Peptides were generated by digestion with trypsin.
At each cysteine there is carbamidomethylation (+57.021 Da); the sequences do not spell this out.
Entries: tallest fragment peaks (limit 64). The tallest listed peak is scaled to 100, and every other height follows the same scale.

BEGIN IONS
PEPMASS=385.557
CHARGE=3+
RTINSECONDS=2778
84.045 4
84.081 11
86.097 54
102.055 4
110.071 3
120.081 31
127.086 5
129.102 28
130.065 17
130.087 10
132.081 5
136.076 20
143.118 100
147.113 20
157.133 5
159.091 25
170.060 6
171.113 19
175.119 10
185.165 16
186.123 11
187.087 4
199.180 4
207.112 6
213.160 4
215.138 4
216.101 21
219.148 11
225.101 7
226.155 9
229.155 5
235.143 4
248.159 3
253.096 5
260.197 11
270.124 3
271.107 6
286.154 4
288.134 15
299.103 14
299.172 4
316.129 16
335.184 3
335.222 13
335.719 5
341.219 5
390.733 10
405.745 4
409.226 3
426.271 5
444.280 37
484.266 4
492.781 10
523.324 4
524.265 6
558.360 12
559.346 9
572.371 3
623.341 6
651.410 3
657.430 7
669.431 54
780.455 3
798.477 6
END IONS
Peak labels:
- 147.113: y1
- 260.197: y2
- 444.280: y4
- 572.371: y5
- 669.431: y6
- 335.222: y6 2+
- 798.477: y7
- 492.781: y8 2+
- 171.113: b2
- 129.102: y1-H2O
- 130.087: y1-NH3
- 426.271: y4-H2O
- 651.410: y6-H2O
- 780.455: y7-H2O
- 390.733: y7-H2O 2+
- 484.266: y8-NH3 2+
- 143.118: a2
- 226.155: internal-PK
- 286.154: internal-VW
- 288.134: internal-WE-CO
- 316.129: internal-WE
- 523.324: internal-PKPSL
- 84.045: imm E-H2O
- 84.081: imm K-NH3
- 86.097: imm L/I
- 102.055: imm E
- 159.091: imm W
Likeliest peptide: AVWEPKPSLK (very strong)
Calculated mass: 1153.6495 Da
Intensity explained: 62%
Bond coverage: 7 of 9
Measured neutral mass: 1153.649 Da
Residues the ladder does not order: A1-V2, P7-S8